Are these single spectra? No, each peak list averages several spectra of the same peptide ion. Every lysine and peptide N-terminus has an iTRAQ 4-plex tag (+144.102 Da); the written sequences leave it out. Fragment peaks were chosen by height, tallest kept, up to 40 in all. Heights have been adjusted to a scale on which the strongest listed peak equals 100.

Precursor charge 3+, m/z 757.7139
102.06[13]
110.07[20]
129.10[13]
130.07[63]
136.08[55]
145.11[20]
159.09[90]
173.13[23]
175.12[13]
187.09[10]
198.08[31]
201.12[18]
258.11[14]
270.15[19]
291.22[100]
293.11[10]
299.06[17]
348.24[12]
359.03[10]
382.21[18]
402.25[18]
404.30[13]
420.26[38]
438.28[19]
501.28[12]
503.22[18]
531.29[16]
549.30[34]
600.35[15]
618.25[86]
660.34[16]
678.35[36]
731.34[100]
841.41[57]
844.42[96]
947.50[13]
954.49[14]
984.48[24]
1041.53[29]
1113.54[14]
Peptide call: NEDDLLWTVSLYEEEK (99%)
Molecular formula: C96[13C]6H155N21[15N]2O35 | Monoisotopic mass: 2270.1198 Da | Bonds covered: 11 of 15
Assigned peaks: imm E 102.06, imm Y 136.08, whole tag 145.11, imm W 159.09, internal TV-CO 173.13, internal TV 201.12, y1 291.22, internal YE 293.11, y2-H2O 402.25, y2 420.26, b3 503.22, y3-H2O 531.29, y3 549.30, b4 618.25, y4-H2O 660.34, y4 678.35, b5 731.34, y5 841.41, b6 844.42, y6 954.49, y7 1041.53, b8-H2O 1113.54

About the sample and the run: Biological source: Plasmodium falciparum. Precursor fragmentation: HCD.